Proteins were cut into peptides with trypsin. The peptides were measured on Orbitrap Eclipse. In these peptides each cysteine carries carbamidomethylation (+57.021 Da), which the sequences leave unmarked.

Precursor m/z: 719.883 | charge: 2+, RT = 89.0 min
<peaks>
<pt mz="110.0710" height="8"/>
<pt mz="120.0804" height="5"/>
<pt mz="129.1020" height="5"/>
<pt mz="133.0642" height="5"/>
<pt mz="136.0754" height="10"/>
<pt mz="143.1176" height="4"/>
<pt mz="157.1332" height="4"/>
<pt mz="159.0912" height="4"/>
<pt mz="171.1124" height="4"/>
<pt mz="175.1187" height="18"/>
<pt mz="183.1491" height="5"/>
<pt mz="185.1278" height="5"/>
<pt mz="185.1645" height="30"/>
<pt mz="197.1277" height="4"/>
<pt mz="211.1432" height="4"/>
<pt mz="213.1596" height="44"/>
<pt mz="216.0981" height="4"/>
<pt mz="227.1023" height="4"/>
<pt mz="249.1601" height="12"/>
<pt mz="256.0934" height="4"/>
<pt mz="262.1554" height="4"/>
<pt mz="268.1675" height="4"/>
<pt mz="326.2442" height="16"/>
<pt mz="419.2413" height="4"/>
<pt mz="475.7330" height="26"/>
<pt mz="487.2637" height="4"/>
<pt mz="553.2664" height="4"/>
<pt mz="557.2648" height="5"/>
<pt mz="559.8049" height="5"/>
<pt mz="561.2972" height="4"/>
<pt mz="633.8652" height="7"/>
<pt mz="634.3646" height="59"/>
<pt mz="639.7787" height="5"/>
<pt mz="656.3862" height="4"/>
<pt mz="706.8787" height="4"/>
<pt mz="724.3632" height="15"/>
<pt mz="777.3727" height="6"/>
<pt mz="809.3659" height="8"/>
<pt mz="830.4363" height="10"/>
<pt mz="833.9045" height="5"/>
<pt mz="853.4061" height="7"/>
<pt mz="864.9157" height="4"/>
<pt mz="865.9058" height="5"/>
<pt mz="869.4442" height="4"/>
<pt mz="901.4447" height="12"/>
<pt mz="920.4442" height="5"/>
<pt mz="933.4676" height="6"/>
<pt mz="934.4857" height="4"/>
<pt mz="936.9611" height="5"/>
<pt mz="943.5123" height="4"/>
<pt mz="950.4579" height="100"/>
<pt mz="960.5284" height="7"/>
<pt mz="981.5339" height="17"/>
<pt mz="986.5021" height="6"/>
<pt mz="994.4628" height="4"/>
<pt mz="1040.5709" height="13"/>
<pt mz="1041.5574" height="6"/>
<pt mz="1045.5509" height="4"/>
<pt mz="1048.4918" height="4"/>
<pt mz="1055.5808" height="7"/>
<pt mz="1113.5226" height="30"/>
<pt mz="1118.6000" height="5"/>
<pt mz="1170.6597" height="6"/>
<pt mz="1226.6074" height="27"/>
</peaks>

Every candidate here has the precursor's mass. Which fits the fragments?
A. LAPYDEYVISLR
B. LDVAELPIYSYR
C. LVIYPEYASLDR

Option: C; peptide: LVIYPEYASLDR. Matched b and y fragment ions: 2 for A, 1 for B and 11 for C.

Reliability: 99%
Explained peaks:
y1 175.1187
y5 561.2972
y6 724.3632
y7 853.4061
y8 950.4579
y8²⁺ 475.7330
y9 1113.5226
y9²⁺ 557.2648
y10 1226.6074
b2 213.1596
b3 326.2442
a2 185.1645
internal-PE 227.1023
imm. Y 136.0754